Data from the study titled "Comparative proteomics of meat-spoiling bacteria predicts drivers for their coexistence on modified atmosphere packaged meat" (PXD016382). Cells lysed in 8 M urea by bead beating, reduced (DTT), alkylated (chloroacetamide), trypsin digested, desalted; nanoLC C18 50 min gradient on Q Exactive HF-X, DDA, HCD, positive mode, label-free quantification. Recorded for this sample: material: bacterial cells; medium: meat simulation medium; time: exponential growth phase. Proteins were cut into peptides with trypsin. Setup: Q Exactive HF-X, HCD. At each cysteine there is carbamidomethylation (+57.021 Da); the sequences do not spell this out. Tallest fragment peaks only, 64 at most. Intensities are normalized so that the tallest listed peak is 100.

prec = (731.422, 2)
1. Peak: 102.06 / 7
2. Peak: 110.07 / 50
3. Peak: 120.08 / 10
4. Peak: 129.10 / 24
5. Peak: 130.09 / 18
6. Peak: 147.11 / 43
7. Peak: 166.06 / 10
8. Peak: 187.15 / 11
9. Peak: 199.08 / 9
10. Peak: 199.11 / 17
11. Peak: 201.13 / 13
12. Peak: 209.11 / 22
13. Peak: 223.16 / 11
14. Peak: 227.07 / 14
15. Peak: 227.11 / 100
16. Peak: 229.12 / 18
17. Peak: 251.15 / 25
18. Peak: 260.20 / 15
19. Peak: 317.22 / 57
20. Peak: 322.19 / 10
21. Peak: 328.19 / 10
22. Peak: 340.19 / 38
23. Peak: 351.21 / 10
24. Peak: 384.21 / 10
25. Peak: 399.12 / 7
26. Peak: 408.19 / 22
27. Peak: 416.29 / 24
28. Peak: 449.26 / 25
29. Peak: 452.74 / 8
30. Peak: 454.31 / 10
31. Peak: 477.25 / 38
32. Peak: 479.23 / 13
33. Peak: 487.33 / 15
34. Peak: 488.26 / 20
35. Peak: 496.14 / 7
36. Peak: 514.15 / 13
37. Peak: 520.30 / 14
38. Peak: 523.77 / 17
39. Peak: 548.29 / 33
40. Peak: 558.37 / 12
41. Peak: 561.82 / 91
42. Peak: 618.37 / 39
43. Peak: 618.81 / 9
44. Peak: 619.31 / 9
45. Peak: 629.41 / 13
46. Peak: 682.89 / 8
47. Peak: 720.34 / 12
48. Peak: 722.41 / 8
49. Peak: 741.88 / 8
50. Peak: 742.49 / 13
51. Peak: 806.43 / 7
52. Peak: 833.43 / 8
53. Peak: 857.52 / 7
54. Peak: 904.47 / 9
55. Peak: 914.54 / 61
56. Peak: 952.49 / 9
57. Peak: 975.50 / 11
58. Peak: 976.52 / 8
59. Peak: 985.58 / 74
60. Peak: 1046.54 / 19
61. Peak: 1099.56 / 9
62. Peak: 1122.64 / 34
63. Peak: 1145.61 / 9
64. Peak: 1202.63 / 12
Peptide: PEIHAGDIAAAVGLK - 99%
Matched intensity: 84%
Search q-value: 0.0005
Protein match: Elongation factor G (fusA, A0A1D2JVD7)
Organism: Brochothrix thermosphacta
Peak labels: 227.11 b_2 | 561.82 y_12(2+) | 985.58 y_11 | 914.54 y_10 | 317.22 y_3 | 110.07 immonium H | 147.11 y_1 | 618.37 y_13(2+) | 340.19 b_3 | 477.25 b_4 | 1122.64 y_12 | 548.29 b_5 | 449.26 y_10-NH3(2+) | 251.15 int(IH) | 129.10 y_1-H2O | 416.29 y_4 | 209.11 int(HA) | 488.26 b_10(2+) | 1046.54 b_11 | 130.09 y_1-NH3 | 229.12 int(DI) | 523.77 b_11(2+) | 199.11 a_2 | 487.33 y_5 | 260.20 y_2 | 520.30 a_5 | 201.13 int(DI-CO) | 629.41 y_7 | 742.49 y_8 | 1202.63 b_13 | 558.37 y_6 | 720.34 b_7 | 975.50 b_10 | 223.16 int(IH-CO) | 322.19 int(IHA) | 1145.61 b_12 | 904.47 b_9 | 682.89 y_14(2+) | 452.74 b_9(2+) | 722.41 precursor-H2O(2+) | 833.43 b_8 | 102.06 immonium E | 857.52 y_9